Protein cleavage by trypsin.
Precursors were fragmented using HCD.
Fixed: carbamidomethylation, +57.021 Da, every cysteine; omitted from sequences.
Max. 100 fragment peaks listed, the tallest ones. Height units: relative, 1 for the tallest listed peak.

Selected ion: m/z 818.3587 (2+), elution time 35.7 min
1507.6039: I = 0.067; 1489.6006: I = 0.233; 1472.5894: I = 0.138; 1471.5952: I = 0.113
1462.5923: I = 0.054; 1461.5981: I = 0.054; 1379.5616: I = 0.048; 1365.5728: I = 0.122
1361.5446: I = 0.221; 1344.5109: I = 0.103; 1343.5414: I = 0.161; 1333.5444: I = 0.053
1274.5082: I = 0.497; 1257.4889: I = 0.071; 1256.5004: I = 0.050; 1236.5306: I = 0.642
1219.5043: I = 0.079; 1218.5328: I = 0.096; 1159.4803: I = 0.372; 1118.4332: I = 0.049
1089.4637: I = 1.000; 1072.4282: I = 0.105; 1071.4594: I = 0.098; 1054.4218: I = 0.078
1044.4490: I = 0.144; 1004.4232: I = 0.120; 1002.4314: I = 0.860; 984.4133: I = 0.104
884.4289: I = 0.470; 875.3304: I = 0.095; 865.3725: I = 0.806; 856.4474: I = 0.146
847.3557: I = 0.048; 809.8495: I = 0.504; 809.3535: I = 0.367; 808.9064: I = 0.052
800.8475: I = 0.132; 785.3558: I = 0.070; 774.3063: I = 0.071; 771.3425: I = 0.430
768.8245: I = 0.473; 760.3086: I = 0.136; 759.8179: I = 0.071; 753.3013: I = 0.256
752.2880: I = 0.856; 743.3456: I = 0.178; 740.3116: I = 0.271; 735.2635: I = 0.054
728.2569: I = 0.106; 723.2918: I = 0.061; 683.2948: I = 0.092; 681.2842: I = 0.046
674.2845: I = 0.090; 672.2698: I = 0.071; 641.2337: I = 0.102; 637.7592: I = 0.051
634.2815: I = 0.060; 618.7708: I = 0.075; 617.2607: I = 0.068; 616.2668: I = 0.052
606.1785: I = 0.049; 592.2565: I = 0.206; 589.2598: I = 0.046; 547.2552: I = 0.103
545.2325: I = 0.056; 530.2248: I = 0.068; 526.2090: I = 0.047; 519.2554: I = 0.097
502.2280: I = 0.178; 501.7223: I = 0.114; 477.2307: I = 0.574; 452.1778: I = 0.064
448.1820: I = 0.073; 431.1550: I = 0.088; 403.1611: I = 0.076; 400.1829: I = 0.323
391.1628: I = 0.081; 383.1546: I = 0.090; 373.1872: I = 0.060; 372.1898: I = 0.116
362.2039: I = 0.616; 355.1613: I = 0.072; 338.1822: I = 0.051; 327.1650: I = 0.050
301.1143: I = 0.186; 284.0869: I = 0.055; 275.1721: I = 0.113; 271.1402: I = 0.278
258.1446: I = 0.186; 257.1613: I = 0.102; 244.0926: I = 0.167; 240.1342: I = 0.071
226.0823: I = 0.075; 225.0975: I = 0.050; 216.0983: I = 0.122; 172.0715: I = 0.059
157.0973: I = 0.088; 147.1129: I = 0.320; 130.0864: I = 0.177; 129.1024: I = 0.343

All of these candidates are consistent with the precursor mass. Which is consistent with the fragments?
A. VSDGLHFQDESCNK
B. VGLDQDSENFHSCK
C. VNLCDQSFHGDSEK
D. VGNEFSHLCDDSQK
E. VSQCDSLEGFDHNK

D.

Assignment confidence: 99%
Matched peaks: 1089.4637 [y9] | 1002.4314 [y8] | 752.2880 [y6] | 865.3725 [y7] | 1236.5306 [y10] | 362.2039 [y3] | 477.2307 [y4] | 809.8495 [prec-NH3 2+] | 1274.5082 [b11] | 768.8245 [y13 2+] | 884.4289 [b8] | 771.3425 [b7] | 1159.4803 [b10] | 809.3535 [prec-H2O 2+] | 129.1024 [a2] | 400.1829 [b4] | 147.1129 [y1] | 271.1402 [b3] | 740.3116 [y12 2+] | 1489.6006 [b13] | 1361.5446 [b12] | 592.2565 [y5] | 258.1446 [y2-NH3] | 301.1143 [GNE internal] | 743.3456 [a7] | 130.0864 [y1-NH3] | 244.0926 [NE internal] | 1343.5414 [b12-H2O] | 1044.4490 [b9] | 1472.5894 [b13-H2O 13C] | 760.3086 [y13-NH3 2+] | 216.0983 [SQ internal] | 1365.5728 [y11] | 372.1898 [a4] | 501.7223 [y8 2+] | 275.1721 [y2] | 1471.5952 [b13-H2O] | 1072.4282 [y9-NH3] | 984.4133 [y8-H2O] | 1344.5109 [b12-NH3] | 547.2552 [b5] | 257.1613 [y2-H2O] | 1071.4594 [y9-H2O] | 519.2554 [a5] | 683.2948 [y11 2+] | 383.1546 [b4-NH3] | 674.2845 [y11-H2O 2+] | 157.0973 [b2] | 391.1628 [NEF internal] | 1219.5043 [y10-NH3] | 618.7708 [y10 2+] | 226.0823 [NE-H2O internal] | 448.1820 [GNEF internal] | 672.2698 [b12-H2O 2+] | 759.8179 [y13-H2O 2+] | 1257.4889 [b11-NH3] | 617.2607 [b6-NH3] | 530.2248 [b5-NH3] | 634.2815 [b6] | 172.0715 [GN internal] | 545.2325 [y9 2+] | 1462.5923 [y12-NH3] | 1461.5981 [y12-H2O] | 735.2635 [y6-NH3] | 1333.5444 [a12] | 616.2668 [b6-H2O] | 637.7592 [b11 2+] | 338.1822 [SHL internal] | 225.0975 [SH internal] | 1256.5004 [b11-H2O] | 847.3557 [y7-H2O] | 526.2090 [HLCD internal]